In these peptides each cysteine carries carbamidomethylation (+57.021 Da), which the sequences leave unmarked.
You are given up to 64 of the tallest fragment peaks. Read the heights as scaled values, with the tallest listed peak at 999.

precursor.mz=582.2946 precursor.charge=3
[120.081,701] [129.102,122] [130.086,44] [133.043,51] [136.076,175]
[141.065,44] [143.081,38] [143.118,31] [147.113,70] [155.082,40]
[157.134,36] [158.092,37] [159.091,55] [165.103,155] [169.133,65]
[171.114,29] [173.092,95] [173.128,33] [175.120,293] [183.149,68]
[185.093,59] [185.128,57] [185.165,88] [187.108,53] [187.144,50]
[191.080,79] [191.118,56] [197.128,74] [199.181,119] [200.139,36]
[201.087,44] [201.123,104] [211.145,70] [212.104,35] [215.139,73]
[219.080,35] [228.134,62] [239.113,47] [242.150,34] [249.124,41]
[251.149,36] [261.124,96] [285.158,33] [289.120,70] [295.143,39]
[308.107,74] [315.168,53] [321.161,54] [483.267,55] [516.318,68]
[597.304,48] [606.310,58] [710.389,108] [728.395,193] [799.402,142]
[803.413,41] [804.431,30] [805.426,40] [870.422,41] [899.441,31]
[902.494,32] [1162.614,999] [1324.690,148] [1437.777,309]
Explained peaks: 175.120 = y1 +R, 516.318 = y4 +LLD, 728.395 = y6 +PD, 606.310 = y10(2+), 1324.690 = y11 +L, 1437.777 = y12 +L, 799.402 = y13(2+) +C, 308.107 = b2 +FC, 158.092 = y1-NH3, 710.389 = y6-H2O, 597.304 = y10-H2O(2+), 120.081 = Imm-F, 133.043 = Imm-C(cam)
Suggested sequence: FCLLDRPDPDLLDR, probability 0.99
Molecular formula: C76H121N21O24S
Monoisotopic mass: 1743.8614 Da
Precursor mass error: +0.3 ppm
Share of listed intensity explained: 36%
Bonds covered: 7 of 13
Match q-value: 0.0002
Protein: SpoOJ or ParA or ParB or repB family protein (SRIMR7_32205, A0ABY3ZAM0)
Protein positions: 305-318
Protein's organism: Streptomyces rimosus
Order not shown by the fragments: D5-D8, P9-D10, L11-D13

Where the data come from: The specimen is from Streptomyces rimosus subsp. rimosus. The sample: material: cells. The protease used was trypsin. The data come from Q Exactive HF. The peak lists were processed by MaxQuant, which moves fragments of known charge to their 1+ m/z.